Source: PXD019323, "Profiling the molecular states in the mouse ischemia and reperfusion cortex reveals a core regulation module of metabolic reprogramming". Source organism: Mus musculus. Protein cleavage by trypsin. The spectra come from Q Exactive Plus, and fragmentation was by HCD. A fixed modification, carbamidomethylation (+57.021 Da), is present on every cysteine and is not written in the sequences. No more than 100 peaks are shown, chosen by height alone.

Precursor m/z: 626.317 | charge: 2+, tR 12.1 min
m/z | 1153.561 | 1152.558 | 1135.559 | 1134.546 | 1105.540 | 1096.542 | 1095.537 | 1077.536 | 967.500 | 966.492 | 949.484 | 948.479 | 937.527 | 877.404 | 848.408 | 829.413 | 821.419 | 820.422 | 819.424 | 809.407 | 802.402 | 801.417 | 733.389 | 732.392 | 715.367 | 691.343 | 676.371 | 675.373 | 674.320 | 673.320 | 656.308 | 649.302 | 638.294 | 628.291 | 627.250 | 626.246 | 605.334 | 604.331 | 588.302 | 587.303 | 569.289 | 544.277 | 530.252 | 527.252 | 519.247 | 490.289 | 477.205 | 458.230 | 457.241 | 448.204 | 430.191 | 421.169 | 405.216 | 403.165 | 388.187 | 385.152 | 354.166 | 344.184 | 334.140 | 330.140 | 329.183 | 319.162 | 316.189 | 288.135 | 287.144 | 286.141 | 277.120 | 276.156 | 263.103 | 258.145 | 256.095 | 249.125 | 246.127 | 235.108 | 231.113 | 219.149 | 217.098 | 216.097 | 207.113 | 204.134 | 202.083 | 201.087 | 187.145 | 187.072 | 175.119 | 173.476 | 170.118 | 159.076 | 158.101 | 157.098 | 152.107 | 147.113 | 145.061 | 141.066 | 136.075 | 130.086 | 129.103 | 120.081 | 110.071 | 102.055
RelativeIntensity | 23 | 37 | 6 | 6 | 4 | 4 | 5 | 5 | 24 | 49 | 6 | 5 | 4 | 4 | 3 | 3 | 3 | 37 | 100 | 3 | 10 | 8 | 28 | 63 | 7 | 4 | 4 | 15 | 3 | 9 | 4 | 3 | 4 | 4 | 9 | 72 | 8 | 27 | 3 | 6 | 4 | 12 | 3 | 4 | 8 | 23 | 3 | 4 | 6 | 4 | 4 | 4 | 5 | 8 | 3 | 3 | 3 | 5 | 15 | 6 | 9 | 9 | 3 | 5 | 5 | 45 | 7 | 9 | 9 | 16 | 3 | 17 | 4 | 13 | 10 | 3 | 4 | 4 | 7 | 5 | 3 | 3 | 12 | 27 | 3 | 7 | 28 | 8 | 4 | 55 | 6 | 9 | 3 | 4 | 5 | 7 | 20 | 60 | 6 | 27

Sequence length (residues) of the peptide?
It has 11 residues.

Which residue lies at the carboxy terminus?
That is lysine (K).

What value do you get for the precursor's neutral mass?
1250.619 Da, from (m/z − 1.00728) × 2.

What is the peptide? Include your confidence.
VGEFSGANK[hydroxyisobutyryl]EK (0.90)

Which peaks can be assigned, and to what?
147.113 y1 | 276.156 y2 | 490.289 y3 | 604.331 y4 | 675.373 y5 | 732.392 y6 | 819.424 y7 | 966.492 y8 | 1095.537 y9 | 1152.558 y10 | 157.098 b2 | 286.141 b3 | 130.086 y1-17 | 587.303 y4-17 | 329.183 y5-18(2+) | 715.367 y6-17 | 801.417 y7-18 | 802.402 y7-17 | 948.479 y8-18 | 1134.546 y10-18 | 129.103 a2 | 258.145 a3 | 145.061 int SG | 159.076 int GE-28 | 187.072 int GE | 207.113 int FS-28 | 216.097 int SGA | 217.098 int FS-18 | 235.108 int FS | 249.125 int EF-28 | 277.120 int EF | 316.189 int K[hydroxyisobutyryl]E-28 | 330.140 int SGAN | 334.140 int GEF | 344.184 int K[hydroxyisobutyryl]E | 457.241 int GANK[hydroxyisobutyryl] | 458.230 int NK[hydroxyisobutyryl]E | 102.055 imm. E | 120.081 imm. F | 158.101 b2+i | 287.144 b3+i | 588.302 y4-17+i | 605.334 y4+i | 676.371 y5+i | 733.389 y6+i | 820.422 y7+i | 821.419 y7+2i | 967.500 y8+i | 1096.542 y9+i | 1135.559 y10-18+i | 1153.561 y10+i

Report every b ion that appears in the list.
b2 and b3.

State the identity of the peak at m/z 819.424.
mz=819.424; ion=y7; description=the last 7 residues (SGANKEK), charge 1+